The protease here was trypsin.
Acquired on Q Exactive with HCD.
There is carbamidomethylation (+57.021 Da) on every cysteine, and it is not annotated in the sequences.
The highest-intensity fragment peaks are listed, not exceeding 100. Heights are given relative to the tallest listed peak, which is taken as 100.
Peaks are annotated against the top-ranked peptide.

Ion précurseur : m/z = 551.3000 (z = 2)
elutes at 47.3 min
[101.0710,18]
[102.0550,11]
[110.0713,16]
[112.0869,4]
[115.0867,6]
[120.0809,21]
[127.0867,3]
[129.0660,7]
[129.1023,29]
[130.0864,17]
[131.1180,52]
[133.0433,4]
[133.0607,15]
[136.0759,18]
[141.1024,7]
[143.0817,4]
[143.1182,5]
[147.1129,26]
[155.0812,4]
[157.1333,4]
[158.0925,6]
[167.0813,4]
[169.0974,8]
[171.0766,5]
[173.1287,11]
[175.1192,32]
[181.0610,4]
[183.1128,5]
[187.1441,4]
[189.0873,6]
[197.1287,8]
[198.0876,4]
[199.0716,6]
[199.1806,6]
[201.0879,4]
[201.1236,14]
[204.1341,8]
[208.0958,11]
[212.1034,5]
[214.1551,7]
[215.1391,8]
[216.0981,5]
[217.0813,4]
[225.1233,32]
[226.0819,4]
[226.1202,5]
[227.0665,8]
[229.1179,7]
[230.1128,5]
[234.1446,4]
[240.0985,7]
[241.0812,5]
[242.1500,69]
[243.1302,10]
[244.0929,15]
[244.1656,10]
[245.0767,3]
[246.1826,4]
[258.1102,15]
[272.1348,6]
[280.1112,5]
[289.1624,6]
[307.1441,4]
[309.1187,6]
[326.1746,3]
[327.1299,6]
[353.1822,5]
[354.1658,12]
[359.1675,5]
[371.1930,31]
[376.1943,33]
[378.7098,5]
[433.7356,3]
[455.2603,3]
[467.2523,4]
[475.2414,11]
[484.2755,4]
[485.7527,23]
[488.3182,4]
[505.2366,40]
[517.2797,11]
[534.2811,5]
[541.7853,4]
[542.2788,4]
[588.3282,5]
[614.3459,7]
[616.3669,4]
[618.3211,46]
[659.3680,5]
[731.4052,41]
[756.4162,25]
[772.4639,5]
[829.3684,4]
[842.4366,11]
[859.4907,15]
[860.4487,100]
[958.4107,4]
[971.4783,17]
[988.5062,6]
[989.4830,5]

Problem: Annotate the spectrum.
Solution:
175.1192	y1 +R
289.1624	y2 +N
376.1943	y3 +S
505.2366	y4 +E
618.3211	y5 +L
731.4052	y6 +L
860.4487	y7 +E
988.5062	y8 +Q
242.1500	b2 +LQ
371.1930	b3 +E
484.2755	b4 +L
158.0925	y1-NH3
272.1348	y2-NH3
359.1675	y3-NH3
842.4366	y7-H2O
971.4783	y8-NH3
485.7527	y8-H2O(2+)
225.1233	b2-NH3
353.1822	b3-H2O
354.1658	b3-NH3
467.2523	b4-NH3
214.1551	a2
189.0873	ES-CO internal
199.0716	ES-H2O internal
217.0813	ES internal
230.1128	QE-CO internal
240.0985	QE-H2O internal
258.1102	QE internal
101.0710	Q immonium
102.0550	E immonium
112.0869	R-NH3 immonium

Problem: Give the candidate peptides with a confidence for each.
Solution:
#1 LQELLESNR (0.99)